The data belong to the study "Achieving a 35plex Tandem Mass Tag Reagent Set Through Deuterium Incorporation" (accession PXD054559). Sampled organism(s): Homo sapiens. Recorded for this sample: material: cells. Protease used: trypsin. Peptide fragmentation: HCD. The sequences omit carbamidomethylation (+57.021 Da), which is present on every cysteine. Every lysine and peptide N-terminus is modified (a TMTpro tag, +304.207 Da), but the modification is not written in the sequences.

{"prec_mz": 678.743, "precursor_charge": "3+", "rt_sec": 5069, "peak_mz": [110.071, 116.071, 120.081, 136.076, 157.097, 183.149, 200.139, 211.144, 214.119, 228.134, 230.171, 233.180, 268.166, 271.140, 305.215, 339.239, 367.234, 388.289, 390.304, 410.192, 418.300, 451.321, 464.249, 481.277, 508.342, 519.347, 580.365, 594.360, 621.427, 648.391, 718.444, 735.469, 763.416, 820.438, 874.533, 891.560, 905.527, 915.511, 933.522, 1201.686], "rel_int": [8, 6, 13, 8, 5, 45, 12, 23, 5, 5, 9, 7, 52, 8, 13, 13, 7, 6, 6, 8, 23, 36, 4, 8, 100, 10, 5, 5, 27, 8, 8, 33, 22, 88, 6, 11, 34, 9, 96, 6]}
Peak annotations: 508.342 -> y2, 933.522 -> b6, 820.438 -> b5, 268.166 -> GLP internal, 183.149 -> LP-CO internal, 451.321 -> y1, 905.527 -> a6, 735.469 -> y4, 621.427 -> y3, 211.144 -> LP internal, 418.300 -> b1, 763.416 -> b4, 305.215 -> whole tag, 200.139 -> NL-CO internal, 891.560 -> y6, 519.347 -> b2, 915.511 -> b6-H2O, 648.391 -> b3, 481.277 -> PLGVN internal, 718.444 -> y4-NH3, 271.140 -> GVN internal, 367.234 -> PLGV internal, 874.533 -> y6-NH3, 390.304 -> a1, 594.360 -> PLGVNL internal, 157.097 -> GV internal, 214.119 -> VN internal, 228.134 -> NL internal
Shortlist:
1) LTEDGLPLGVNLGK, probability 0.99
Mods: only the fixed ones
Calculated monoisotopic mass: 2033.2018 Da
Cleavages seen: 11 of 13
Taxon: Homo sapiens